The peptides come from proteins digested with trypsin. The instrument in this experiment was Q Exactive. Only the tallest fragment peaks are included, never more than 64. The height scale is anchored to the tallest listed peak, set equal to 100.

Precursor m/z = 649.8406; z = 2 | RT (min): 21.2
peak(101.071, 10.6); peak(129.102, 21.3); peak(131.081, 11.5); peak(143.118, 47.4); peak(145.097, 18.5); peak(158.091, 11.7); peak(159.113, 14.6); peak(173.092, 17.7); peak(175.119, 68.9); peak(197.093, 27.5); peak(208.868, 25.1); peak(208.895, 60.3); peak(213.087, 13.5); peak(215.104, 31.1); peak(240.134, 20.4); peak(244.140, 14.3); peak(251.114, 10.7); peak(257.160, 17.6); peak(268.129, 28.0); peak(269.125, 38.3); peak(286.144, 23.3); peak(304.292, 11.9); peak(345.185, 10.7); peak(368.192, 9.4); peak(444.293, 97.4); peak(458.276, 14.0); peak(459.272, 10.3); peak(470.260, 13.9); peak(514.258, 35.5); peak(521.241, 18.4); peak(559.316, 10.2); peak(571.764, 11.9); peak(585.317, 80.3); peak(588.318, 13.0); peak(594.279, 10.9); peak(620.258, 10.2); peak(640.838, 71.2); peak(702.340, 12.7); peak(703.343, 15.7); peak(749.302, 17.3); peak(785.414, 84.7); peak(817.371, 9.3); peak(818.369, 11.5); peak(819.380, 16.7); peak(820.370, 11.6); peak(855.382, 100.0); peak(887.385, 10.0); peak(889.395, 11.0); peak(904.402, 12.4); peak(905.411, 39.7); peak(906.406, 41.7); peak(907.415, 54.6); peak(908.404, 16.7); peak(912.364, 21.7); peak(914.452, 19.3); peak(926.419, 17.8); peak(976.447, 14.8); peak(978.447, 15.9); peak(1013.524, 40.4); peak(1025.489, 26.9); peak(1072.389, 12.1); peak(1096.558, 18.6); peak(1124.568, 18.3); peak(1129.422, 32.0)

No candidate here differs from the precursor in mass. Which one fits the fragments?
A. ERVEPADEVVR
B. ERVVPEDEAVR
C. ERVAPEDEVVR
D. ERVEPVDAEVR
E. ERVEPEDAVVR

Pick E, ERVEPEDAVVR. Totals of matched b and y ions: 9 for A, 6 for B, 7 for C, 8 for D and 11 for E.

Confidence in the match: 99%
Annotation: {"175.119": "y1", "444.293": "y4", "559.316": "y5", "785.414": "y7", "914.452": "y8", "1013.524": "y9", "585.317": "y10++", "514.258": "b4", "855.382": "b7", "926.419": "b8", "1025.489": "b9", "158.091": "y1-NH3", "257.160": "y2-NH3", "269.125": "b2-NH3", "368.192": "b3-NH3", "908.404": "b8-H2O", "640.838": "prec-H2O++"}